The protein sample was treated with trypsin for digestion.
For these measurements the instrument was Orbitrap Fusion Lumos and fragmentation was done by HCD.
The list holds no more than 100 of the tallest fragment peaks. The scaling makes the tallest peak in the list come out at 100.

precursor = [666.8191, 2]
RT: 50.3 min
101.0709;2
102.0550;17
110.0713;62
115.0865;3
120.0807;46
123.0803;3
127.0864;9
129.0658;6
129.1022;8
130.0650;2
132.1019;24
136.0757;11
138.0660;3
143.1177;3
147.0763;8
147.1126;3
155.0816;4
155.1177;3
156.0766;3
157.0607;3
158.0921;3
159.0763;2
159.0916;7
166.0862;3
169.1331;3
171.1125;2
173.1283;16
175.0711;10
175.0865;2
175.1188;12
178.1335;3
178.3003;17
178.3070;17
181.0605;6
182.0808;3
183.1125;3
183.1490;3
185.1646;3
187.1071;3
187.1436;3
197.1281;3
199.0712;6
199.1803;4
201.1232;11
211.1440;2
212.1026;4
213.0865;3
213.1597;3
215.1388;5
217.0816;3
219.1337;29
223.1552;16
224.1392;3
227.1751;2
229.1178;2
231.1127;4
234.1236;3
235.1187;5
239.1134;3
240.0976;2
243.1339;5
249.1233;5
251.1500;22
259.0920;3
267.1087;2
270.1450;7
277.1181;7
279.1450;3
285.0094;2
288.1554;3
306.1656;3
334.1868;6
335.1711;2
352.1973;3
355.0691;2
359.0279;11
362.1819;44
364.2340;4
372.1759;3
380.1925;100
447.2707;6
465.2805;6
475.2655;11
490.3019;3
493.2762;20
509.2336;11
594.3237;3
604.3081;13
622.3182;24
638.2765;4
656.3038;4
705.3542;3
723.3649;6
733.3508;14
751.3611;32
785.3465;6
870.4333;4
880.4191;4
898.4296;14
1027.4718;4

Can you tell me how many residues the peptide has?
It has 11 residues.

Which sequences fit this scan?
ELHIEEFESSL [99%]

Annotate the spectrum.
132.1019 → y1
219.1337 → y2
306.1656 → y3
243.1339 → b2
380.1925 → b3
493.2762 → b4
622.3182 → b5
751.3611 → b6
898.4296 → b7
1027.4718 → b8
201.1232 → y2-H2O
288.1554 → y3-H2O
362.1819 → b3-H2O
475.2655 → b4-H2O
604.3081 → b5-H2O
733.3508 → b6-H2O
880.4191 → b7-H2O
102.0550 → a1
215.1388 → a2
352.1973 → a3
465.2805 → a4
594.3237 → a5
723.3649 → a6
870.4333 → a7
147.0763 → int. SS-CO
157.0607 → int. SS-H2O
175.0711 → int. SS
199.0712 → int. ES-H2O
217.0816 → int. ES
223.1552 → int. LH-CO
249.1233 → int. EF-CO
251.1500 → int. LH
259.0920 → int. EE
277.1181 → int. EF
364.2340 → int. LHI
372.1759 → int. IEE
509.2336 → int. HIEE
110.0713 → H immonium
120.0807 → F immonium

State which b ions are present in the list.
b2, b3, b4, b5, b6, b7 and b8.